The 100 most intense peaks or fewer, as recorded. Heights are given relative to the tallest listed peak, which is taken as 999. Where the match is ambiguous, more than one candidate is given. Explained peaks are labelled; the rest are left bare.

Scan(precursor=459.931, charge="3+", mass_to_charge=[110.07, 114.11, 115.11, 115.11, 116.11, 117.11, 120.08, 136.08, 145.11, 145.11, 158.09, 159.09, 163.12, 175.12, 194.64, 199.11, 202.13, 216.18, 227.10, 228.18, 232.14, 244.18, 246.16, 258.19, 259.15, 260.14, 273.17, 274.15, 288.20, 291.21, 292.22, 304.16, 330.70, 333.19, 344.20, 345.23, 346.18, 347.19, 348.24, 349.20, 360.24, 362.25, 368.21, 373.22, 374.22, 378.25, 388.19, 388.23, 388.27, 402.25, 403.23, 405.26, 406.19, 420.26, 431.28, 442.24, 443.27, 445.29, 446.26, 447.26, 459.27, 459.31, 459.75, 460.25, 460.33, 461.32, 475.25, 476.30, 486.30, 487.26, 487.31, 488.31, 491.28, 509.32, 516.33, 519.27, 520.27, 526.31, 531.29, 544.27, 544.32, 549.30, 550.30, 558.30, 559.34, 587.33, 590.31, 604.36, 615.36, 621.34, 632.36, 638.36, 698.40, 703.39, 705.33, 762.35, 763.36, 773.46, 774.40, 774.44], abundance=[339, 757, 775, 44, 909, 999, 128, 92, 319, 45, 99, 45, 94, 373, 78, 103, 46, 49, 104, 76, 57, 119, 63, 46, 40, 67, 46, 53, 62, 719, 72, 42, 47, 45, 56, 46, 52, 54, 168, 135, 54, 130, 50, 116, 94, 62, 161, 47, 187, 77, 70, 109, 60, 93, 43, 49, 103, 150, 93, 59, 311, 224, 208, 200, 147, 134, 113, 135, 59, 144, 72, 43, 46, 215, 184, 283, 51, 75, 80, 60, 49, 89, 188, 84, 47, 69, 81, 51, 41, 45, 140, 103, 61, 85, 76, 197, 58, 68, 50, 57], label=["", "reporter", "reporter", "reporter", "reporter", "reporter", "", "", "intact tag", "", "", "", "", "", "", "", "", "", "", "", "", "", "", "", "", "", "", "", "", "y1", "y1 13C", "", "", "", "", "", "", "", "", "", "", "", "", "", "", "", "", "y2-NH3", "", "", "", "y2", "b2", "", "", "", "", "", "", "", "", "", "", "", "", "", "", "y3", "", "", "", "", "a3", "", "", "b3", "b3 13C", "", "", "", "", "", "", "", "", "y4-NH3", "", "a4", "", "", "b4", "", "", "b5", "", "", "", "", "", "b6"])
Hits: {"[iTRAQ4plex]-C[Carbamidomethyl]TLLAAQANK[iTRAQ4plex]": 0.99}
Mods: an iTRAQ 4-plex tag on the N-terminus, carbamidomethylation on C1 and an iTRAQ 4-plex tag on K10; Elemental formula: C53[13C]6H104N16[15N]2O17S; Share of listed intensity explained: 42%; Protein match: Rabankyrin-5 (Ankfy1, Q810B6); Residues: 34-43; Taxon: Mus musculus; Measured neutral mass: 1376.771 Da; Order not fixed by the main ion series: C1-T2

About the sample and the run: Source species: Mus musculus. Sample details: material: sperm; itraq mix: Cmtm4 knockout and wild type. The sample was digested using trypsin. Instrument | Q Exactive.